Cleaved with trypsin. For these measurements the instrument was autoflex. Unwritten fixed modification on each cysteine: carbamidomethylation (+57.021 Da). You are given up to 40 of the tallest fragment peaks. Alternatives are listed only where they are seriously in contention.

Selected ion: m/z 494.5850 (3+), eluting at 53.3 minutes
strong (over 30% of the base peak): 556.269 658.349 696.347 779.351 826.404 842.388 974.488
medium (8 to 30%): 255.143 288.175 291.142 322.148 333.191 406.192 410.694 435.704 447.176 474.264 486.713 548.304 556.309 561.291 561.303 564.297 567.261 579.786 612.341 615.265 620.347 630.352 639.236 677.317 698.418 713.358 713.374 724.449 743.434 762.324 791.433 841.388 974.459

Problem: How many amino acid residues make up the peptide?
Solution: The peptide has 13 residues.

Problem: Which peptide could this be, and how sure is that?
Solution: SGLLHMGQPDLWK
Certainty: 99%

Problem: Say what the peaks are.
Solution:
  333.19 y2
  556.27 y9++
  561.30 y4
  658.35 y5
  696.35 b7
  826.40 y7-NH3

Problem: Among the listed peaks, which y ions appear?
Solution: y2, y4, y5 and y9.

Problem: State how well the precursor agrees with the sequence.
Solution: Compared with the calculated m/z (494.5905), the error amounts to -11.1 ppm.

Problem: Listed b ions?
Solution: b7.